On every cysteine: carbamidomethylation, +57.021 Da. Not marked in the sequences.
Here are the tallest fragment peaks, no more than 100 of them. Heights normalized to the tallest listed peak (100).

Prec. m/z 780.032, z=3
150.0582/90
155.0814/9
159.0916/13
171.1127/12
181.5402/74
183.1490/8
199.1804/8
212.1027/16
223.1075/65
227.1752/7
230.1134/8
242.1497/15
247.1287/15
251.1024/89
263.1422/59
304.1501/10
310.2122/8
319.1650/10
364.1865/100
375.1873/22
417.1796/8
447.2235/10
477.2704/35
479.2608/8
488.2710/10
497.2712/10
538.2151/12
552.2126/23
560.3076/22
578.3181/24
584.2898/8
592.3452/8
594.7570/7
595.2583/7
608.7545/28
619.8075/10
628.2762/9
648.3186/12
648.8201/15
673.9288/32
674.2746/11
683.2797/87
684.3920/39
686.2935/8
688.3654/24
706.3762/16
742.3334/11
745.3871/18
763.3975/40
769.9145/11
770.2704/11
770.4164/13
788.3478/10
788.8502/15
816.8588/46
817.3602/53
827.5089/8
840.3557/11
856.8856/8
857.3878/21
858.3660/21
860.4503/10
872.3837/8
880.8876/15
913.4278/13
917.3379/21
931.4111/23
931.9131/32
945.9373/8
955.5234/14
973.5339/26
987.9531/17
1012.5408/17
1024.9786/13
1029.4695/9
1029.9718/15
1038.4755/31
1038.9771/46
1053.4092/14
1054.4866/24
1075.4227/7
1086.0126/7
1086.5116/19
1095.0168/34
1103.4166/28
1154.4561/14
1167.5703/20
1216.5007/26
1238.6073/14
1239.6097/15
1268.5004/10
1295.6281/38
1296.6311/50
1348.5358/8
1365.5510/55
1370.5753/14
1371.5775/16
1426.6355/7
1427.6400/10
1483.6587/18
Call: SYILTQGPLPNTCCHFWLM (confidence 99%)
Mods: only the fixed ones; Elemental formula: C106H156N26O28S3; Intensity explained: 58%; Cleavages seen: 13 of 18; Species: Homo sapiens; Measured neutral mass: 2337.074 Da; Cleavage: one end was not made by the enzyme; Residues the ladder does not order: S1-Y2, C13-W17
Identified fragments: b3 at 364.1865; y1 at 150.0582; b2 at 251.1024; y10++ at 683.2797; a2 at 223.1075; y2 at 263.1422; y10 at 1365.5510; y13++ 13C at 817.3602; y13++ at 816.8588; b17++ 13C at 1038.9771; b7 at 763.3975; b4 at 477.2704; b18++ at 1095.0168; y15++ 13C at 931.9131; b17++ at 1038.4755; b9 at 973.5339; b6-H2O at 688.3654; b5 at 578.3181; y15++ at 931.4111; b5-H2O at 560.3076; b18-NH3++ at 1086.5116; b7-H2O at 745.3871; y16++ at 987.9531; internal PN at 212.1027; b6 at 706.3762; y14++ at 880.8876; b17-NH3++ at 1029.9718; y12++ 13C at 788.8502; y8 at 1154.4561; b9-H2O at 955.5234; y7 at 1053.4092; imm(W) at 159.0916; y10-H2O++ at 674.2746; internal PNTCCH at 770.2704; y12++ at 788.3478; y9 at 1268.5004; b8 at 860.4503; b17-H2O++ at 1029.4695; internal GP at 155.0814; internal IL-CO at 199.1804; y10-NH3 at 1348.5358; internal TQ at 230.1134; b18-H2O++ at 1086.0126; internal IL at 227.1752

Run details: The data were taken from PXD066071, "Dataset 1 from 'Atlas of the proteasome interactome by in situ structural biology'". Organism(s): Homo sapiens. Sample conditions: treatment: in situ SDA crosslinking with UV; fraction: SEC fraction 7. The proteins were cleaved with trypsin. Data acquired on Orbitrap Eclipse.